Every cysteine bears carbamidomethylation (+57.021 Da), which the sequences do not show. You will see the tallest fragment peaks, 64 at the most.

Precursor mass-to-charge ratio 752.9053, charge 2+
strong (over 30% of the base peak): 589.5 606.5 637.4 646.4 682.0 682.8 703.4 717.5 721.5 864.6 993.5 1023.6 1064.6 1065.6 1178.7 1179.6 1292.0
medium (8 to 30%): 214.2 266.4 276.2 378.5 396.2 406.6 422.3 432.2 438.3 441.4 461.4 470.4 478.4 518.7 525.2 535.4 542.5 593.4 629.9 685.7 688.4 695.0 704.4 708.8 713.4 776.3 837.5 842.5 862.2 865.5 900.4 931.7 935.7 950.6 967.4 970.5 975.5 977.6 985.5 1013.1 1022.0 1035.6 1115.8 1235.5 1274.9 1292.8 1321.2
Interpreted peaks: 422.3 [y_3 +FKK], 535.4 [y_4 +L], 606.5 [y_5 +A], 864.6 [y_7 +EE], 993.5 [y_8 +E], 1064.6 [y_9 +A], 1178.7 [y_10 +N], 646.4 [y_11 2+ +L], 703.4 [y_12 2+ +N], 214.2 [b_2 +VN], 441.4 [b_4 +LN], 970.5 [b_9], 1065.6 [b_10-H2O], 865.5 [y_7 iso1], 1179.6 [y_10 iso1]
Call: VNLNAEEEALFKK, probability 99%
Modifications: none | Molecular formula: C67H109N17O22 | Calculated monoisotopic mass: 1503.7933 Da | Bonds covered: 9 of 12 | From protein: L-lactate dehydrogenase C chain (LDHC, Q9TSX5) | Residues: 306-318 | Measured neutral mass: 1503.796 Da

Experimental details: Sample from Sus scrofa domesticus. Sample conditions: strain: Pietrain; material: epididymal spermatozoa; health: mature fertile; fraction: gel band 16; extract: SDS extraction, SDS-PAGE in-gel tryptic digest. Digestion protease: trypsin. Acquisition details: instrument LTQ Orbitrap Velos, fragmentation CID. Expect fragment mass errors of up to 0.5 m/z.